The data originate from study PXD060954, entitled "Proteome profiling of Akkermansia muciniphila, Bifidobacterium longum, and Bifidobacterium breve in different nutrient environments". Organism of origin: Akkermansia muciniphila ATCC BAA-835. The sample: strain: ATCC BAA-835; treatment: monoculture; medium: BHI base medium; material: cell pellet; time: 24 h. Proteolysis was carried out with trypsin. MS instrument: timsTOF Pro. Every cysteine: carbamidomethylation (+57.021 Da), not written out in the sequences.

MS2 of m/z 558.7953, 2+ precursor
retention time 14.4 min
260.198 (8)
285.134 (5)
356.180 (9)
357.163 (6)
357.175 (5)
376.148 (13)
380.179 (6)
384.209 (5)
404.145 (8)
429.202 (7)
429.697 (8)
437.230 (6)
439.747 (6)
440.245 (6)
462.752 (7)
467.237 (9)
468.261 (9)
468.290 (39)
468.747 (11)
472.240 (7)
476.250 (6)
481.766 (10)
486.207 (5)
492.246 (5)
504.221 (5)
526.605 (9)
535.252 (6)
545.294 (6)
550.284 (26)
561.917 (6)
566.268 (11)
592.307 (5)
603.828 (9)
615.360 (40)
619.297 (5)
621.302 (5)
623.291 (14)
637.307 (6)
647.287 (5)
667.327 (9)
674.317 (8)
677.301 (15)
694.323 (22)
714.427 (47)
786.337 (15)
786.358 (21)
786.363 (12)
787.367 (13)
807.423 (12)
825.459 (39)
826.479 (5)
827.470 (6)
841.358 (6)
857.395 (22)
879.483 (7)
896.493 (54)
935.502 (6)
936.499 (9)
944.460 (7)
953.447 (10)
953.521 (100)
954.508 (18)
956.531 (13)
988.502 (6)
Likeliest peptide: YGAE(-18.01)VFHALK
Reliability: very likely
Next best: none
Formula: C54H77N13O13
Theoretical neutral mass: 1115.5764 Da
Backbone bonds with an ion: 8 of 9
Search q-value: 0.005
Source protein: Enolase (eno, B2UQE2)
Protein positions: 183-192
Protein's organism: Akkermansia muciniphila
Observed mass: 1115.576 Da
Stretches of unproven order: L9-K10
Assigned peaks:
260.198 (8) "y2+"
285.134 (5) "FH internal"
356.180 (9) "unassigned"
357.163 (6) "unassigned"
357.175 (5) "unassigned"
376.148 (13) "unassigned"
380.179 (6) "unassigned"
384.209 (5) "unassigned"
404.145 (8) "unassigned"
429.202 (7) "b8++"
429.697 (8) "unassigned"
437.230 (6) "unassigned"
439.747 (6) "y8-H2O++"
440.245 (6) "y8-NH3++"
462.752 (7) "unassigned"
467.237 (9) "unassigned"
468.261 (9) "y9-H2O++"
468.290 (39) "y4+"
468.747 (11) "y9-NH3++"
472.240 (7) "unassigned"
476.250 (6) "unassigned"
481.766 (10) "unassigned"
486.207 (5) "unassigned"
492.246 (5) "unassigned"
504.221 (5) "unassigned"
526.605 (9) "unassigned"
535.252 (6) "unassigned"
545.294 (6) "unassigned"
550.284 (26) "precursor-NH3++"
561.917 (6) "unassigned"
566.268 (11) "unassigned"
592.307 (5) "unassigned"
603.828 (9) "unassigned"
615.360 (40) "y5+"
619.297 (5) "unassigned"
621.302 (5) "unassigned"
623.291 (14) "unassigned"
637.307 (6) "unassigned"
647.287 (5) "unassigned"
667.327 (9) "unassigned"
674.317 (8) "unassigned"
677.301 (15) "unassigned"
694.323 (22) "unassigned"
714.427 (47) "y6+"
786.337 (15) "unassigned"
786.358 (21) "b7+"
786.363 (12) "unassigned"
787.367 (13) "b7+ iso1"
807.423 (12) "unassigned"
825.459 (39) "y7+"
826.479 (5) "unassigned"
827.470 (6) "unassigned"
841.358 (6) "unassigned"
857.395 (22) "b8+"
879.483 (7) "y8-NH3+"
896.493 (54) "y8+"
935.502 (6) "y9-H2O+"
936.499 (9) "y9-NH3+"
944.460 (7) "unassigned"
953.447 (10) "unassigned"
953.521 (100) "y9+"
954.508 (18) "unassigned"
956.531 (13) "unassigned"
988.502 (6) "unassigned"